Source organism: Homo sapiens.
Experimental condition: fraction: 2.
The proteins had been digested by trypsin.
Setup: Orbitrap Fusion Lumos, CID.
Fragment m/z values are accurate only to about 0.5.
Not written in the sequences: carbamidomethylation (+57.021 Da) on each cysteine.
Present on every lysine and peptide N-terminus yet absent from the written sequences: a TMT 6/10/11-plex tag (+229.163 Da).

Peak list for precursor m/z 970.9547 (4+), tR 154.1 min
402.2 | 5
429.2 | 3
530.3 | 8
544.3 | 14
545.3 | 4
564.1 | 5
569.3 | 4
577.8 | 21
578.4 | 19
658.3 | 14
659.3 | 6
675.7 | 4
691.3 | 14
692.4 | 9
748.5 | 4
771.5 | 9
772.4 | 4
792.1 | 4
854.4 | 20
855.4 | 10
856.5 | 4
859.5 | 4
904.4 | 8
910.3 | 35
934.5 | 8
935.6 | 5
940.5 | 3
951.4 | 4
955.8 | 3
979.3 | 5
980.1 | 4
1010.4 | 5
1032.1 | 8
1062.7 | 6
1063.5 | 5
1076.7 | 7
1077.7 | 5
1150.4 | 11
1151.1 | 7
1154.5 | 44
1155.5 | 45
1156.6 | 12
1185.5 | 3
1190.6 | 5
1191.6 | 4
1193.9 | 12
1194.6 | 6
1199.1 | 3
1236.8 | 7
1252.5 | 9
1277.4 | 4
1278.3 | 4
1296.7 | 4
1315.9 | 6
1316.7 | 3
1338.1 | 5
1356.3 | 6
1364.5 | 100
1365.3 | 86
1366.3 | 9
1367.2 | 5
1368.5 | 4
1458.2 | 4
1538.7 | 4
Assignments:
402.2: y3
429.2: b2
530.3: y4
544.3: b3
545.3: b3 13C
577.8: b7++
658.3: y5
659.3: y5 13C
691.3: b4
771.5: y6
772.4: y6 13C
854.4: b5
855.4: b5 13C
934.5: y7
935.6: y7 13C
951.4: b6-NH3
1062.7: y8
1063.5: y8 13C
1076.7: y18++
1150.4: y19++
1154.5: b7
1190.6: y9
1191.6: y9 13C
1193.9: y20++
1252.5: b19-H2O++ or b19-NH3++
1296.7: b20++
1364.5: y23++
Shortlist: {"AQDFYNWPDESFDEMDSTLAVQQYIQQNIR": "99%"}
Elemental formula: C169[13C]4H251N42[15N]O57S
Calculated monoisotopic mass: 3879.7889 Da
Precursor mass error: +0.2 ppm
Backbone bonds with an ion: 16 of 29
From protein: MOB-like protein phocein (MOB4, Q9Y3A3)
Residues: 19-48
Organism: Homo sapiens
Precursor neutral mass: 3879.790 Da
Order not fixed by the main ion series: A1-Q2, N6-W7, P8-E10, D13-A20, N28-R30